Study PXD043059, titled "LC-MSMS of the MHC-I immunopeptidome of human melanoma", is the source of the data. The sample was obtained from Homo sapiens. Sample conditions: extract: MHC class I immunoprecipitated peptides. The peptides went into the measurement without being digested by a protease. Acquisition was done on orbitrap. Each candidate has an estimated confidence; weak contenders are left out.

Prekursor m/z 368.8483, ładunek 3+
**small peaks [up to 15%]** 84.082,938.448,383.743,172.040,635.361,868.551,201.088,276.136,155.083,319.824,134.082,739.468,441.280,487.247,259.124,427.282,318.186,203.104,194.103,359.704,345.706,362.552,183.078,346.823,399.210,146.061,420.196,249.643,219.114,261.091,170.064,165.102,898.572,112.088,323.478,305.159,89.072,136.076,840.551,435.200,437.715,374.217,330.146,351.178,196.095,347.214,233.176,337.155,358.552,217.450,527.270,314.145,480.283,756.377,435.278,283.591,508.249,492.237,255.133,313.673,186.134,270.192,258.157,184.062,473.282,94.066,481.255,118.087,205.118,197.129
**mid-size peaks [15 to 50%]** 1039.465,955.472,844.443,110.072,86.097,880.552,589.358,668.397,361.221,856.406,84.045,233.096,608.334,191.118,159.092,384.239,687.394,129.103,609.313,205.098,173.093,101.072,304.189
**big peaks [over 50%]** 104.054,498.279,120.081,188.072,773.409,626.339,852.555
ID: MEAFQHRSV
Probability correct: 99%
Mods: none
Molecular formula: C47H73N15O14S
Backbone bonds with an ion: 8 of 8
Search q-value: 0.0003
Protein: Signal transducer and activator of transcription 6 (STAT6, P42226)
Location: 489-497
Protein's organism: Homo sapiens
Observed mass: 1103.523 Da
Order taken from the database: none
Peaks accounted for:
* 84.045 = immonium E-H2O
* 101.072 = immonium Q
* 104.054 = immonium M
* 110.072 = immonium H
* 112.088 = immonium R-NH3
* 118.087 = y1
* 120.081 = immonium F
* 173.093 = internal EA-CO
* 183.078 = internal EA-H2O
* 191.118 = internal AF-CO
* 201.088 = internal EA
* 205.118 = y2
* 219.114 = internal AF
* 233.096 = a2
* 249.643 = y4²⁺
* 261.091 = b2
* 276.136 = internal FQ
* 305.159 = y5-NH3²⁺
* 313.673 = y5²⁺
* 361.221 = y3
* 481.255 = y4-NH3
* 487.247 = y8²⁺
* 498.279 = y4
* 609.313 = y5-NH3
* 626.339 = y5
* 756.377 = y6-NH3
* 773.409 = y6
* 844.443 = y7
* 955.472 = y8-H2O